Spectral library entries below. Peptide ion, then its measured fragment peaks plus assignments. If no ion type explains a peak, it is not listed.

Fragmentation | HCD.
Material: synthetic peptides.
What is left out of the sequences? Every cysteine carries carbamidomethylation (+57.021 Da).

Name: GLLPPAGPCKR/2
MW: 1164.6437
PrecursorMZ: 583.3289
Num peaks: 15
143.117 3 a2
171.113 6 b2
175.119 5 y1
183.149 1 LP-28 internal
199.180 8 LL-28 internal
211.144 1 LP internal
227.175 3 LL internal
284.197 3 b3
393.208 17 y7^2
441.734 100 y8^2
498.278 3 y9^2
617.321 3 y5
688.355 4 y6
785.409 20 y7
882.461 32 y8
Confidence: almost certain

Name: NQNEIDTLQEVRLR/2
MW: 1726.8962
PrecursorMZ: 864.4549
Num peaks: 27
175.119 28 y1
226.081 12 b2-17
243.109 21 b2
288.203 9 y2
357.153 8 b3
427.276 7 y3-17
469.167 8 b4-17
486.196 15 b4
507.806 86 y8^2
543.374 15 y4
621.865 14 y10^2
714.302 8 b6
743.412 9 y12^2
783.449 15 y6-17
798.927 7 y13-17^2
800.460 7 y6
807.438 5 y13^2
855.449 28 prec-18^2
855.944 100 prec-17^2
997.593 13 y8-17
1014.603 27 y8
1112.626 21 y9-17
1129.637 10 y9
1225.712 10 y10-17
1242.732 7 y10
1354.731 8 y11-17
1468.779 9 y12-17
Confidence: almost certain

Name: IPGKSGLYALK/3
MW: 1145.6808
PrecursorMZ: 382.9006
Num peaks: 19
129.102 100 y1-18
130.086 37 y1-17
136.076 45 Y immonium
147.113 46 y1
242.186 6 y2-18
258.145 16 SGL internal
260.197 26 y2
283.176 19 PGK internal
331.233 21 y3
334.177 11 GLY internal
348.192 5 LYA internal
405.214 7 GLYA internal
421.206 9 SGLY internal
494.298 19 y4
512.318 9 a6
540.315 8 b6
664.404 7 y6
751.434 23 y7
936.550 11 y9
Confidence: almost certain

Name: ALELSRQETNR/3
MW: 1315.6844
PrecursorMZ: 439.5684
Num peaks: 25
112.086 1 R-17 immonium
157.134 35 a2
173.128 3 LS-28 internal
175.119 6 y1
185.128 10 b2
201.123 1 LS internal
215.139 7 LE-28 internal
243.133 3 LE internal
314.170 1 b3
390.209 5 y3
402.209 2 y6^2
437.212 2 y7-17^2
445.725 11 y7^2
486.267 1 ELSR internal
493.262 2 y8-18^2
493.758 3 y8-17^2
502.267 36 y8^2
519.251 2 y4
557.783 16 y9-18^2
566.788 100 y9^2
614.325 1 y10-18^2
623.331 12 y10^2
630.287 1 y5-17
647.311 4 y5
873.421 4 y7-17
Confidence: almost certain

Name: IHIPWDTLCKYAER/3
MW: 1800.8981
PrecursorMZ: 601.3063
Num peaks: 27
110.071 3 H immonium
136.076 5 Y immonium
159.092 2 W immonium
175.119 5 y1
183.149 5 IP-28 internal
211.144 4 IP internal
215.139 2 TL internal
223.156 7 a2
251.150 43 b2
284.141 3 PW internal
364.234 27 b3
399.166 3 PWD internal
413.697 3 y6^2
520.762 7 y8^2
538.262 5 y4
563.612 13 y13^3
563.947 17 y13^3 M+1
595.305 4 prec-18^3
671.313 6 y10^2
710.842 3 y11-18^2
711.336 4 y11-17^2
719.843 100 y11^2
762.394 2 b6
767.384 2 y12-18^2
776.385 39 y12^2
826.387 7 y6
844.910 3 y13^2
Confidence: almost certain